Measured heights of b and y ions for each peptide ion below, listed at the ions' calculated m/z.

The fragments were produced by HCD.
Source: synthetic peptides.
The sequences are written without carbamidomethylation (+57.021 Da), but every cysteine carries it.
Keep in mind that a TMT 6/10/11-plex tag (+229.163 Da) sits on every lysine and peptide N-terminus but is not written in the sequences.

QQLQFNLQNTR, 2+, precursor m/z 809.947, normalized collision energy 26
(175.12 0.41) <y1>
(276.17 0.15) <y2>
(358.23 1.00) <b1>
(390.21 0.18) <y3>
(486.29 0.79) <b2>
(518.27 0.25) <y4>
(599.37 0.64) <b3>
(631.35 0.17) <y5>
(727.43 0.71) <b4>
(745.40 0.29) <y6>
(874.50 0.34) <b5>
(892.46 0.55) <y7>
(988.54 0.43) <b6>
(1020.52 0.62) <y8>
(1101.63 0.47) <b7>
(1133.61 0.63) <y9>
(1229.68 0.33) <b8>
(1261.66 0.94) <y10>
(1343.73 0.14) <b9>
(1444.77 0.19) <b10>

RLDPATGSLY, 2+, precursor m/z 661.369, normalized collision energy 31
(182.08 0.11) <y1>
(295.17 0.10) <y2>
(386.27 0.04) <b1>
(391.74 0.05) <b5²⁺>
(442.26 0.06) <b6²⁺>
(470.77 0.15) <b7²⁺>
(499.36 0.02) <b2>
(514.29 0.72) <b8²⁺>
(540.27 0.03) <y5>
(570.83 0.35) <b9²⁺>
(614.38 1.00) <b3>
(708.36 0.27) <y7>
(782.47 0.06) <b5>
(883.52 0.03) <b6>
(940.54 0.06) <b7>
(1027.57 0.23) <b8>
(1140.66 0.05) <b9>

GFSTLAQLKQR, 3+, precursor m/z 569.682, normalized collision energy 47
(175.12 0.76) <y1>
(287.19 0.42) <b1>
(303.18 0.15) <y2>
(387.26 0.05) <y4²⁺>
(434.26 0.45) <b2>
(451.29 0.04) <y5²⁺>
(486.81 0.07) <y6²⁺>
(521.29 0.62) <b3>
(543.35 0.04) <y7²⁺>
(622.34 1.00) <b4>
(637.39 0.03) <y9²⁺>
(660.44 0.07) <y3>
(735.42 0.44) <b5>
(773.52 0.08) <y4>
(806.46 0.29) <b6>
(901.58 0.07) <y5>
(934.52 0.14) <b7>
(972.62 0.17) <y6>
(1047.60 0.04) <b8>
(1085.70 0.09) <y7>
(1273.78 0.04) <y9>

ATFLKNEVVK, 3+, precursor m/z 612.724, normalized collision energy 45
(301.21 0.70) <b1>
(376.28 1.00) <y1>
(402.26 0.72) <b2>
(475.34 0.68) <y2>
(510.34 0.12) <b5²⁺>
(549.32 0.87) <b3>
(567.36 0.19) <b6²⁺>
(574.41 0.40) <y3>
(587.88 0.09) <y6²⁺>
(631.88 0.61) <b7²⁺>
(644.42 0.06) <y7²⁺>
(662.41 0.54) <b4>
(681.41 0.14) <b8²⁺>
(703.46 0.23) <y4>
(717.96 0.05) <y8²⁺>
(730.95 0.05) <b9²⁺>
(768.48 0.05) <y9²⁺>
(817.50 0.35) <y5>
(1019.67 0.07) <b5>
(1133.71 0.09) <b6>
(1174.76 0.04) <y6>
(1262.75 0.09) <b7>
(1361.82 0.02) <b8>

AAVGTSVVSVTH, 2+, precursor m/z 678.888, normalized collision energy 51
(156.08 1.00) <y1>
(257.12 0.15) <y2>
(301.21 0.48) <b1>
(372.24 0.78) <b2>
(471.31 0.48) <b3>
(528.33 0.41) <b4>
(629.38 0.39) <b5>
(716.41 0.46) <b6>
(815.48 0.09) <b7>
(914.55 0.02) <b8>

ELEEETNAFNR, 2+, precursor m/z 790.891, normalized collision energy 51
(175.12 0.53) <y1>
(289.16 0.07) <y2>
(359.21 1.00) <b1>
(436.23 0.05) <y3>
(472.30 0.46) <b2>
(507.27 0.06) <y4>
(601.34 0.65) <b3>
(621.31 0.02) <y5>
(722.36 0.02) <y6>
(730.38 0.44) <b4>
(851.40 0.01) <y7>
(859.42 0.22) <b5>
(960.47 0.03) <b6>
(1074.52 0.01) <b7>